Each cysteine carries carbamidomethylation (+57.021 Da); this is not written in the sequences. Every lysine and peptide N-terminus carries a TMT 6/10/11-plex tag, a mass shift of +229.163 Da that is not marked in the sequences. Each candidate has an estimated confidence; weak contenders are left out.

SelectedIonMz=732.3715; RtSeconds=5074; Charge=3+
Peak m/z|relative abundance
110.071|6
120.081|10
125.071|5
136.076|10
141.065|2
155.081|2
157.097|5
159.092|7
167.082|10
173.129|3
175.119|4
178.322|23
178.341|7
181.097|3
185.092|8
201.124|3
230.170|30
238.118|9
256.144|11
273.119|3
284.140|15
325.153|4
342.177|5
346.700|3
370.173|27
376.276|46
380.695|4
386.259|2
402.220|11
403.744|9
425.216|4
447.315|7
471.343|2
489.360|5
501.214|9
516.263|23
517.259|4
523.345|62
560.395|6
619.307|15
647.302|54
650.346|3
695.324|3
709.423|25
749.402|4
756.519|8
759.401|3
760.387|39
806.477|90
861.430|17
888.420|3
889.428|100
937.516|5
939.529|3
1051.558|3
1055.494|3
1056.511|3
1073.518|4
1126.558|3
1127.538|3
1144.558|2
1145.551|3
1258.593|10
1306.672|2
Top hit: GDNMLEPSANMPWFK 99%
Mods: only the fixed ones | Precursor error: -1.4 ppm | Matched intensity: 81% | Bonds covered: 12 of 14 | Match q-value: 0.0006 | Specificity: one end was not made by the enzyme
Fragment matches: y1 at 376.276; y2 at 523.345; y3 at 709.423; y4 at 806.477; y4^2+ at 403.744; y5 at 937.516; y6 at 1051.558; y9 at 1306.672; b2 at 402.220; b3 at 516.263; b4 at 647.302; b5 at 760.387; b6 at 889.428; b8 at 1073.518; b9 at 1144.558; b10 at 1258.593; y3-NH3^2+ at 346.700; b8-H2O at 1055.494; a4 at 619.307; a6 at 861.430; internal PS-CO at 157.097; internal PS-H2O at 167.082; internal PS at 185.092; internal PW-CO at 256.144; internal SAN at 273.119; internal PW at 284.140; internal PSAN at 370.173; internal PSANM at 501.214; Imm-F at 120.081; Imm-W at 159.092; tag ion at 230.170

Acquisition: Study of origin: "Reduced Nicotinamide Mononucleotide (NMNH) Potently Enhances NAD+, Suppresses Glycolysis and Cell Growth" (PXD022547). The sample material stems from Homo sapiens. The sample: material: cultured cells. Proteins were proteolysed with trypsin. Mass spectrometer Orbitrap Fusion Lumos, fragmentation HCD.